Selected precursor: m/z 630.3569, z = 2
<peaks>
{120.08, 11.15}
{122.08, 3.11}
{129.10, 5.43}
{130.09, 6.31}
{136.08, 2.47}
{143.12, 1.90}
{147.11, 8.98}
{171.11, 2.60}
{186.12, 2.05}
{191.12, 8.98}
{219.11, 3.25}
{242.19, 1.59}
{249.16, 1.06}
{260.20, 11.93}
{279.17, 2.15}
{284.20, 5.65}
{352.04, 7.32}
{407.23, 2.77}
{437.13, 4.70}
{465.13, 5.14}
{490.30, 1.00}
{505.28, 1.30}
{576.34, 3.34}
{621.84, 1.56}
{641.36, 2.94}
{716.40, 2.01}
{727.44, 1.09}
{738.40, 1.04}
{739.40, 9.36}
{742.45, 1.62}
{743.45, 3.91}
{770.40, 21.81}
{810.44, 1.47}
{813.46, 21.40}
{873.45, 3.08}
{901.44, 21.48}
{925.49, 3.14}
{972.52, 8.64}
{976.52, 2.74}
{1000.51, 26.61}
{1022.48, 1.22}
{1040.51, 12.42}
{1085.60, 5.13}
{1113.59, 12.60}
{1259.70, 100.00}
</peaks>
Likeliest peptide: RLELEEMVLK
Est. probability: 0.98
PTMs: none
Theoretical neutral mass: 1258.6955 Da
Precursor error: +3.0 ppm
Share of listed intensity explained: 65%
Cleavages seen: 5 of 9
Stretches of unproven order: R1-E5
Fragment assignments:
- 1259.70: prec
- 1000.51: b_8
- 770.40: b_6
- 901.44: b_7
- 1113.59: b_9
- 260.20: y_2
- 147.11: y_1
- 972.52: a_8
- 130.09: y_1-NH3
- 129.10: y_1-H2O
- 1085.60: a_9
- 873.45: a_7
- 641.36: b_5
- 242.19: y_2-H2O
- 621.84: prec-NH3++
- 490.30: y_4

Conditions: The sample derives from Arabidopsis thaliana. Sample conditions: strain: Col-0; extract: anti-YFP co-immunoprecipitate. Digest: trypsin. Source instrument: Q Exactive. Fragments with a clear isotope pattern were recalculated as singly charged ions.